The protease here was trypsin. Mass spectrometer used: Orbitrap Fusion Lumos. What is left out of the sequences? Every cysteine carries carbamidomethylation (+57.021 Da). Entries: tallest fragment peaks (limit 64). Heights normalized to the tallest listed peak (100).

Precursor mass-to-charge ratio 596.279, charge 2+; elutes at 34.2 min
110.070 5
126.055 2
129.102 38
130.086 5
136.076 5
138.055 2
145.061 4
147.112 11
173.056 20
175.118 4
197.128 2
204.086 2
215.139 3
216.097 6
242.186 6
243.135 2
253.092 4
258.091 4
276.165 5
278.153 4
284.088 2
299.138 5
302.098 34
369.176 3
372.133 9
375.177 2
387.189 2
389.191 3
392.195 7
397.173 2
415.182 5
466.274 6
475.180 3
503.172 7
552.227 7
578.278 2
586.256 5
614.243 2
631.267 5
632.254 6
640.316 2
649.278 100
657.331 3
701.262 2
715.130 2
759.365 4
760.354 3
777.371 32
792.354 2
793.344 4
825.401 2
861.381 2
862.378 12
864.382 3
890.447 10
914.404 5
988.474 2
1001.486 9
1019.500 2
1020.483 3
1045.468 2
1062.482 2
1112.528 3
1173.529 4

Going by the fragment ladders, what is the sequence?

The precursor ion at m/z 596.279 carries charge 2+, so its neutral mass is 1190.543 Da.

y ladder (C-terminus first), start = water + proton (19.018):
y1 147.112: +128.094 = K
y2 278.153: +131.041 = M
y3 392.195: +114.042 = N
y4 552.227: +160.032 = C(+57.02)
y5 649.278: +97.051 = P
y6 777.371: +128.093 = K
y8 1019.500: +242.129 = tentatively E + L/I, or K + N, order unknown
What remains between the final y ion and the whole peptide (MH+)? 172.05 = tentatively D + G, order unknown

b fragments, read from the N-terminus, starting with one proton (1.007):
b2 173.056: +172.049 = tentatively D + G, order unknown
b3 302.098: +129.042 = E
b4 415.182: +113.084 = L/I
b 914.404: +499.222 = an unresolved gap
Mass difference, last b ion to MH+ minus H2O: 259.14 = tentatively K + M, order unknown

Sequence with mass gaps: <172.049>ELKPCNMK. Read L as L or I.

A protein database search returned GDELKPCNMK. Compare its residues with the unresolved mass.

GD accounts for the 172.049 gap (calc. 172.048).
Whole peptide: calculated 1190.542 Da, measured 1190.543.

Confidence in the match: very strong, 99%
Peak identities:
m/z 129.102: y1-H2O+
m/z 130.086: y1-NH3+
m/z 145.061: a2+
m/z 147.112: y1+
m/z 173.056: b2+
m/z 215.139: int. EL-CO
m/z 242.186: int. LK
m/z 243.135: int. EL
m/z 258.091: int. PC
m/z 278.153: y2+
m/z 284.088: b3-H2O+
m/z 302.098: b3+
m/z 372.133: int. PCN
m/z 387.189: a4+
m/z 389.191: y6++
m/z 392.195: y3+
m/z 397.173: b4-H2O+
m/z 415.182: b4+
m/z 503.172: int. PCNM
m/z 552.227: y4+
m/z 632.254: y5-NH3+
m/z 649.278: y5+
m/z 760.354: y6-NH3+
m/z 777.371: y6+
m/z 914.404: b8+
m/z 1001.486: y8-H2O+
m/z 1019.500: y8+